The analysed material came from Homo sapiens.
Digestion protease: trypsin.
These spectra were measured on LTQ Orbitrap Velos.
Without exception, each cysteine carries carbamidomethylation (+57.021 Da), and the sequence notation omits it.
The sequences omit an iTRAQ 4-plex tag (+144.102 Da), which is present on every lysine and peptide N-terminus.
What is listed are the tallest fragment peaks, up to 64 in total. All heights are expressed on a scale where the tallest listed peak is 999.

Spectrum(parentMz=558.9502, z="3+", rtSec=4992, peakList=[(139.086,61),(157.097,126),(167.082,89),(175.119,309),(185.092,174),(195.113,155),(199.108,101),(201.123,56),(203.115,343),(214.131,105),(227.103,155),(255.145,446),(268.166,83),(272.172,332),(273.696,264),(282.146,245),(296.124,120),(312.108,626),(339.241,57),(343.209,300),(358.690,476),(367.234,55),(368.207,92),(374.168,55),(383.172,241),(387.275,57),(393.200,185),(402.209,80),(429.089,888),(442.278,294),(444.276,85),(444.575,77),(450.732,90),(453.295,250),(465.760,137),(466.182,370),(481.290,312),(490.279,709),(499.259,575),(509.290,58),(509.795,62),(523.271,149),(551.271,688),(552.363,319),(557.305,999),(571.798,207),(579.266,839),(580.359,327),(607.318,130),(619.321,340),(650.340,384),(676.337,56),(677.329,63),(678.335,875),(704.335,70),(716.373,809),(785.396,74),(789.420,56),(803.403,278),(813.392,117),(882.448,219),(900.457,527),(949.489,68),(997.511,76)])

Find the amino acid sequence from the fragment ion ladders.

The precursor at m/z 558.9502 with charge 3+ has a neutral mass of 1673.829 Da.

y ladder, read from the C-terminal end, beginning with water plus a proton (19.018):
y1 175.119: +156.101 = R
y2 272.172: +97.053 = P
y3 343.209: +71.037 = A
y4 490.279: +147.070 = F
y5 619.321: +129.042 = E
y6 716.373: +97.052 = P
y7 803.403: +87.030 = S
y8 900.457: +97.054 = P
y9 997.511: +97.054 = P
Final y -> MH+: 677.33 = a gap that this step does not resolve

Here is the b series, read from the N-terminus and starting from a proton (1.007):
b1 312.108: +311.101 = S(+79.97) with the terminal +144.10
b3 466.182: +154.074 = a mass that would fit G + P
b4 579.266: +113.084 = L/I
b5 678.335: +99.069 = V

Partial sequence: S[+79.9663]{154.074}LVPPSPEFAPR. L stands for leucine or isoleucine, which have the same mass.

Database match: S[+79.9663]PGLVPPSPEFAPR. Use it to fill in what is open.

- PG: calculated 154.074, observed 154.074
Total: 1673.830 Da calculated, 1673.829 Da from the precursor.

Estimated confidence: confident, 99%
Peak annotations: y1 175.119; y2 272.172; y3 343.209; y4 490.279; y5 619.321; y6 716.373; y6 2+ 358.690; y7 803.403; y7 2+ 402.209; y8 900.457; y8 2+ 450.732; y9 997.511; y9 2+ 499.259; b1 312.108; b3 466.182; b4 579.266; b5 678.335; y2-NH3 255.145; y7-H2O 785.396; y7-H2O 2+ 393.200; y8-H2O 882.448; b3-H3PO4 368.207; b4-H3PO4 481.290; b5-H3PO4 580.359; a4 551.271; a5 650.340; PS-CO internal 157.097; PS-H2O internal 167.082; PS internal 185.092; PP internal 195.113; PE-CO internal 199.108; PE internal 227.103; PGL internal 268.166; PPS internal 282.146; PGLV internal 367.234; PEF internal 374.168